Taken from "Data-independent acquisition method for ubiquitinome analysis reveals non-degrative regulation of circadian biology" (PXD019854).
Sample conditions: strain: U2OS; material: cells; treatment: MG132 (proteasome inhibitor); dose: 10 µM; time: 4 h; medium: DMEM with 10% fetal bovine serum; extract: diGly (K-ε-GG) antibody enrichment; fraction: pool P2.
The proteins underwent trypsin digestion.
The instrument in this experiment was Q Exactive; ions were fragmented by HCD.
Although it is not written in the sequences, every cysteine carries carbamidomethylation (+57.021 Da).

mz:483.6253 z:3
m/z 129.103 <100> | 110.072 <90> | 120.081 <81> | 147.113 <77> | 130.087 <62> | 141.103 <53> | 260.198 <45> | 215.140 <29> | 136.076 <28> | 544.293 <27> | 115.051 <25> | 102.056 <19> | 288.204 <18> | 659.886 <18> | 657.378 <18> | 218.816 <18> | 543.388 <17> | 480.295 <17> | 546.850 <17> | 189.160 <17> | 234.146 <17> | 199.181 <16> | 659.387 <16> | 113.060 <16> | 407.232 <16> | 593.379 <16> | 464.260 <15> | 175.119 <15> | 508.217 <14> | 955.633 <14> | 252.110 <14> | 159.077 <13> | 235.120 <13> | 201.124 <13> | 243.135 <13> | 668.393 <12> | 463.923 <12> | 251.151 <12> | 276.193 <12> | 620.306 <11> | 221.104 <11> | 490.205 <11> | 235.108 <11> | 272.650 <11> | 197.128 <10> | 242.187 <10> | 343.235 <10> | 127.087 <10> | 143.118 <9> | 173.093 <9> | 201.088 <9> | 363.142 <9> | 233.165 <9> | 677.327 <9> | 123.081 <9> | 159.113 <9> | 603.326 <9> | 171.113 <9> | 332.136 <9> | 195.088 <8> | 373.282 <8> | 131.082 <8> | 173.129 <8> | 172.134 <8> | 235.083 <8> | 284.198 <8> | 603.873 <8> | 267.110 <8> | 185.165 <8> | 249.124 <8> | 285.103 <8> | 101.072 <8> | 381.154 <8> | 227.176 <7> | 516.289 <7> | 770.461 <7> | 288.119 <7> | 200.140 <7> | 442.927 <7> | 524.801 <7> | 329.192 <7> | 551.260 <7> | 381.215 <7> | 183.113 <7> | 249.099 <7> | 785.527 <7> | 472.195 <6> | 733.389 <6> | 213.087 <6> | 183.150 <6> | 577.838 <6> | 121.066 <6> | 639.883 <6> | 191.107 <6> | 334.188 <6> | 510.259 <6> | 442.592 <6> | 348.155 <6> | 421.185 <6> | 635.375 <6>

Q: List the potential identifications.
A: IENHGLK(gg)GLILK (99%)

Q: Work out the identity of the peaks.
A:
| m/z | ion |
|---|---|
| 147.11 | y_1 |
| 260.20 | y_2 |
| 373.28 | y_3 |
| 543.39 | y_5 |
| 785.53 | y_6 |
| 955.63 | y_8 |
| 546.85 | y_9^2+ |
| 603.87 | y_10^2+ |
| 668.39 | y_11^2+ |
| 243.14 | b_2 |
| 551.26 | b_5 |
| 129.10 | y_1-18 |
| 130.09 | y_1-17 |
| 242.19 | y_2-18 |
| 659.39 | y_11-18^2+ |
| 659.89 | y_11-17^2+ |
| 215.14 | a_2 |
| 284.20 | GLI internal |
| 363.14 | ENH-18 internal |
| 381.15 | ENH internal |
| 102.06 | immonium E |
| 110.07 | immonium H |

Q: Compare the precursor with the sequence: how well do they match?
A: Since the calculated m/z is 483.6243, the error works out to +2.0 ppm.

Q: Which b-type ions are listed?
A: b2 and b5.

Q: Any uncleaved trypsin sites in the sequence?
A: Missed sites: 0.

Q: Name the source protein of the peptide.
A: Zinc finger protein 82 homolog (ZFP82, Q8N141), residues 107 to 118.